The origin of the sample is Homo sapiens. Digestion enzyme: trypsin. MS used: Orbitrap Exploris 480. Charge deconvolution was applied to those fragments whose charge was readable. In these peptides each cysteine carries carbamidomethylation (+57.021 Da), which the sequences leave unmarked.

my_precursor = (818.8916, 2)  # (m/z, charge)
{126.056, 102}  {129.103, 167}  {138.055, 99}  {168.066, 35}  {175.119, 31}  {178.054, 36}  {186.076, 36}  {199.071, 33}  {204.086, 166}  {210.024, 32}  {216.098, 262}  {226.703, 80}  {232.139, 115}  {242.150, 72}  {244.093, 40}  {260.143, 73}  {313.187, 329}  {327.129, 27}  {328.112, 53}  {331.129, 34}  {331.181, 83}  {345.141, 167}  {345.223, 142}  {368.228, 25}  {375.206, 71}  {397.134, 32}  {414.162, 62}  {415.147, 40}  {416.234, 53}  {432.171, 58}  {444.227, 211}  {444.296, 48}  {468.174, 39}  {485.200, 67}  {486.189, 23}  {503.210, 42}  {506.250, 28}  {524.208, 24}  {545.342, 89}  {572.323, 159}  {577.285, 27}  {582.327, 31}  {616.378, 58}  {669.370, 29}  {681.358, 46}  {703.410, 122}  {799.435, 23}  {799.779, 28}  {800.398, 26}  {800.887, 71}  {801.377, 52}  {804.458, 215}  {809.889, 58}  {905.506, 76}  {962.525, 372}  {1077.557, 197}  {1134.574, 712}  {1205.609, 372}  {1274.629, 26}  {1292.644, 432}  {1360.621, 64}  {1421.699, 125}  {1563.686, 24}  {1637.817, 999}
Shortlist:
- TNESLSLPFQCQGR: 90%
Modified residues: only the fixed ones
Theoretical neutral mass: 1635.7675 Da
Precursor mass error: +0.7 ppm
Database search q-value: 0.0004
Protein match: GRB2-associated and regulator of MAPK protein 2 (GAREM2, Q75VX8)
Taxon: Homo sapiens
What each peak is:
{126.056, 102} [n/a]  {129.103, 167} [n/a]  {138.055, 99} [n/a]  {168.066, 35} [n/a]  {175.119, 31} [y(1)]  {178.054, 36} [n/a]  {186.076, 36} [n/a]  {199.071, 33} [b(2)-NH3]  {204.086, 166} [n/a]  {210.024, 32} [n/a]  {216.098, 262} [b(2)]  {226.703, 80} [n/a]  {232.139, 115} [y(2)]  {242.150, 72} [n/a]  {244.093, 40} [n/a]  {260.143, 73} [n/a]  {313.187, 329} [n/a]  {327.129, 27} [b(3)-H2O]  {328.112, 53} [b(3)-NH3]  {331.129, 34} [n/a]  {331.181, 83} [n/a]  {345.141, 167} [b(3)]  {345.223, 142} [n/a]  {368.228, 25} [n/a]  {375.206, 71} [n/a]  {397.134, 32} [n/a]  {414.162, 62} [b(4)-H2O]  {415.147, 40} [b(4)-NH3]  {416.234, 53} [n/a]  {432.171, 58} [b(4)]  {444.227, 211} [n/a]  {444.296, 48} [n/a]  {468.174, 39} [n/a]  {485.200, 67} [n/a]  {486.189, 23} [n/a]  {503.210, 42} [y(4)-NH3]  {506.250, 28} [n/a]  {524.208, 24} [n/a]  {545.342, 89} [n/a]  {572.323, 159} [n/a]  {577.285, 27} [n/a]  {582.327, 31} [n/a]  {616.378, 58} [n/a]  {669.370, 29} [n/a]  {681.358, 46} [n/a]  {703.410, 122} [n/a]  {799.435, 23} [n/a]  {799.779, 28} [n/a]  {800.398, 26} [n/a]  {800.887, 71} [n/a]  {801.377, 52} [n/a]  {804.458, 215} [n/a]  {809.889, 58} [p-H2O++]  {905.506, 76} [n/a]  {962.525, 372} [n/a]  {1077.557, 197} [n/a]  {1134.574, 712} [n/a]  {1205.609, 372} [y(10)]  {1274.629, 26} [y(11)-H2O]  {1292.644, 432} [y(11)]  {1360.621, 64} [n/a]  {1421.699, 125} [y(12)]  {1563.686, 24} [n/a]  {1637.817, 999} [n/a]